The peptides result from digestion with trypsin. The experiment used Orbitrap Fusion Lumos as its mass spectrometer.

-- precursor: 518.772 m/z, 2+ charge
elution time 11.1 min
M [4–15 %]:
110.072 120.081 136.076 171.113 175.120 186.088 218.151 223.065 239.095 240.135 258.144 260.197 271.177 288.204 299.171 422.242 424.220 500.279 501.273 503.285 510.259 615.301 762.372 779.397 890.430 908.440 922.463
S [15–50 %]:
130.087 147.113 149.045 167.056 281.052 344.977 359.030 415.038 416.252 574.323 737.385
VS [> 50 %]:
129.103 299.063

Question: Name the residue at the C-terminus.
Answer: Residue: lysine (K).

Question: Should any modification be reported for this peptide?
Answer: No, nothing to report.

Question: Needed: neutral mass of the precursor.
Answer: 1035.529 Da [(m/z − 1.00728) × 2].

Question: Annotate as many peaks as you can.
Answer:
147.113 → y1+
422.242 → y3+
779.397 → y6+
908.440 → y7+
258.144 → b2+
615.301 → b5+
762.372 → b6+
890.430 → b7+
129.103 → y1-H2O+
130.087 → y1-NH3+
240.135 → b2-H2O+
510.259 → p-NH3++
120.081 → immonium F

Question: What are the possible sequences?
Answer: KEELDFQK
Probability correct: 99%